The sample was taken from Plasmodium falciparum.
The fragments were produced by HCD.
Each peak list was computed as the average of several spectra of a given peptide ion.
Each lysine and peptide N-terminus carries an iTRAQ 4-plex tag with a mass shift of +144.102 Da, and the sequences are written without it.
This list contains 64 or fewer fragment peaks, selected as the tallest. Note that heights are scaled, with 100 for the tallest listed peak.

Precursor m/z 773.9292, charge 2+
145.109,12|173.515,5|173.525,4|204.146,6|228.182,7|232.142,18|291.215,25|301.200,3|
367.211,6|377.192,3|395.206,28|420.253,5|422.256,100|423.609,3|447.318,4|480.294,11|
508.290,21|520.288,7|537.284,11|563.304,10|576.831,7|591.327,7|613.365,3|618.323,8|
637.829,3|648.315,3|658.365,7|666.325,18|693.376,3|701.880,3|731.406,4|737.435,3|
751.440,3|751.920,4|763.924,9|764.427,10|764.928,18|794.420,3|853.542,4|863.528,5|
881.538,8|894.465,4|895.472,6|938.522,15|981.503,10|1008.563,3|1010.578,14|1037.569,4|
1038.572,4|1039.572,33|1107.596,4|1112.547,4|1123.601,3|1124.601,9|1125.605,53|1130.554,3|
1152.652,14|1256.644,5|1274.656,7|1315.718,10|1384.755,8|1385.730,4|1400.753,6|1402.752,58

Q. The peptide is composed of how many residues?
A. Its length is 9 residues.

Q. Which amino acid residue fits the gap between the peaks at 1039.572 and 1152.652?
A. Gap 113.080: leucine or isoleucine (L/I), residue mass 113.084.

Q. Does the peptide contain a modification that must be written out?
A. The answer is no.

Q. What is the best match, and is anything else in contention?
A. SYITKEDMK - confident, 99%

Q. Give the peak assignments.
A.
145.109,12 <cleaved tag>|173.515,5 <unknown>|173.525,4 <unknown>|204.146,6 <a1>|228.182,7 <unknown>|232.142,18 <b1>|291.215,25 <y1>|301.200,3 <unknown>|
367.211,6 <a2>|377.192,3 <b2-H2O>|395.206,28 <b2>|420.253,5 <unknown>|422.256,100 <y2>|423.609,3 <unknown>|447.318,4 <unknown>|480.294,11 <a3>|
508.290,21 <b3>|520.288,7 <y6 2+>|537.284,11 <y3>|563.304,10 <b7 2+>|576.831,7 <y7 2+>|591.327,7 <b4-H2O>|613.365,3 <unknown>|618.323,8 <int. TKED>|
637.829,3 <unknown>|648.315,3 <y4-H2O>|658.365,7 <y8 2+>|666.325,18 <y4>|693.376,3 <unknown>|701.880,3 <unknown>|731.406,4 <unknown>|737.435,3 <unknown>|
751.440,3 <unknown>|751.920,4 <unknown>|763.924,9 <unknown>|764.427,10 <unknown>|764.928,18 <prec-H2O 2+>|794.420,3 <unknown>|853.542,4 <a5>|863.528,5 <b5-H2O>|
881.538,8 <b5>|894.465,4 <unknown>|895.472,6 <unknown>|938.522,15 <y5>|981.503,10 <unknown>|1008.563,3 <unknown>|1010.578,14 <b6>|1037.569,4 <unknown>|
1038.572,4 <unknown>|1039.572,33 <y6>|1107.596,4 <b7-H2O>|1112.547,4 <unknown>|1123.601,3 <unknown>|1124.601,9 <unknown>|1125.605,53 <b7>|1130.554,3 <unknown>|
1152.652,14 <y7>|1256.644,5 <b8>|1274.656,7 <unknown>|1315.718,10 <y8>|1384.755,8 <unknown>|1385.730,4 <unknown>|1400.753,6 <unknown>|1402.752,58 <unknown>

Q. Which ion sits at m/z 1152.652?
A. The peak at m/z 1152.652 is the ion y7, which here means the last 7 residues (ITKEDMK), charge 1+.